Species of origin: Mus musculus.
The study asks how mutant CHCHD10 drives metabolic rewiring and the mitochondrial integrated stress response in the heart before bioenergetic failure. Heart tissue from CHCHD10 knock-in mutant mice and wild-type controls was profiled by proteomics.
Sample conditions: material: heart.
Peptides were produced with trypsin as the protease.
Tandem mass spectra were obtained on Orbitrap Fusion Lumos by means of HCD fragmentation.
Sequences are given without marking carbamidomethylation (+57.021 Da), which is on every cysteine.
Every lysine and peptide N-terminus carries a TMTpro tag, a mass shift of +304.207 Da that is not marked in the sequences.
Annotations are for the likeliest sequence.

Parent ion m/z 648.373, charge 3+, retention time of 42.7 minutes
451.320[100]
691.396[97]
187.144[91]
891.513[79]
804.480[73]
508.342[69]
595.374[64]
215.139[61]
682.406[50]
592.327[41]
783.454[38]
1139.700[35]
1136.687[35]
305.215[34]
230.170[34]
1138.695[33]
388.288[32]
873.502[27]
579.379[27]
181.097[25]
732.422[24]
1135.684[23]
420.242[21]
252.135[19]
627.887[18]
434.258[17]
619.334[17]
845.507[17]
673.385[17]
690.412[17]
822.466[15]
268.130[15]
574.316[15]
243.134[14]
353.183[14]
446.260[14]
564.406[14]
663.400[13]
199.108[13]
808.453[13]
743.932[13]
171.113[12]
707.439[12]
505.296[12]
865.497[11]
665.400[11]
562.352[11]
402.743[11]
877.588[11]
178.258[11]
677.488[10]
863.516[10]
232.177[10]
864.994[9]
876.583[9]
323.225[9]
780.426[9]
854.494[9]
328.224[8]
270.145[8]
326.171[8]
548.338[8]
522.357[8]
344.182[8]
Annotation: 451.320 y1 +K; 508.342 y2 +G; 595.374 y3 +S; 682.406 y4 +S; 783.454 y5 +T; 854.494 y6 +A; 434.258 b1 +E; 505.296 b2 +A; 592.327 b3 +S; 691.396 b4 +V; 804.480 b5 +L; 891.513 b6 +S; 574.316 b3-H2O; 673.385 b4-H2O; 873.502 b6-H2O; 663.400 a4; 863.516 a6; 171.113 int(PT-CO); 181.097 int(PT-H2O); 199.108 int(PT); 252.135 int(PTA-H2O); 270.145 int(PTA); 305.215 cleaved tag
Rank 1: EASVLSPTATSSGK, very high, 99%
Bond coverage: 12 of 13 | Organism: Mus musculus | Precursor neutral mass: 1942.097 Da | Order not shown by the fragments: P7-T8